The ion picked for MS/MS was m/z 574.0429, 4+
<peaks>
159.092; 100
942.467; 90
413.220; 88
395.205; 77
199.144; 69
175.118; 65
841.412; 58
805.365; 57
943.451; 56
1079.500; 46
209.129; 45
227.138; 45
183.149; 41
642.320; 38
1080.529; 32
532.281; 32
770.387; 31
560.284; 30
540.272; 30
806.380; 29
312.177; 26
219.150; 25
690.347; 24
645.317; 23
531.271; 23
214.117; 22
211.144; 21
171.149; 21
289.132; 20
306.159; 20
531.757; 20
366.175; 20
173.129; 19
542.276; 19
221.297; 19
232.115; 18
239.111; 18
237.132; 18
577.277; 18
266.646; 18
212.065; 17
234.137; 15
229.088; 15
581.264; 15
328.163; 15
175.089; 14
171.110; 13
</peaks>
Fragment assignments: y1 175.12, y2 312.18, y5 642.32, y6 770.39, y7 841.41, y8 942.47, y9++ 540.27, b2 227.14, b3 413.22, b4 560.28, y9-H2O++ 531.27, y9-NH3++ 531.76, y11-H2O++ 645.32, b2-H2O 209.13, b3-H2O 395.21, b4-H2O 542.28, a2 199.14, int(VN) 214.12, int(VH) 237.13, int(HT) 239.11, int(EVH) 366.18, imm W 159.09
First choice: (+26.02)-ISWFVNNVEVHTAQTQTHR - fairly confident
Calculated mass: 2292.1400 Da
Precursor error: +1.1 ppm
Share of listed intensity explained: 61%
Bonds covered: 10 of 18
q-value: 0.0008

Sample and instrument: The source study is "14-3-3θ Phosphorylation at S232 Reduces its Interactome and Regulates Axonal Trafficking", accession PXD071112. Source organism: Mus musculus. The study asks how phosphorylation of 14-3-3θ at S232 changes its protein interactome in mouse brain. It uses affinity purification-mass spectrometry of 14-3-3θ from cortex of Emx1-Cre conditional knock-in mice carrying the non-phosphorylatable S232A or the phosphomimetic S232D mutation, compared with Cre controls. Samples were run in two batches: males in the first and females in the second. Sample conditions: material: cerebral cortex; genotype: 14-3-3θ S232A knock-in; sex: male; time: 3 months of age; extract: anti-14-3-3θ immunoprecipitation. Proteins were cut into peptides with trypsin. MS instrument: LTQ Orbitrap Velos | fragmentation: HCD.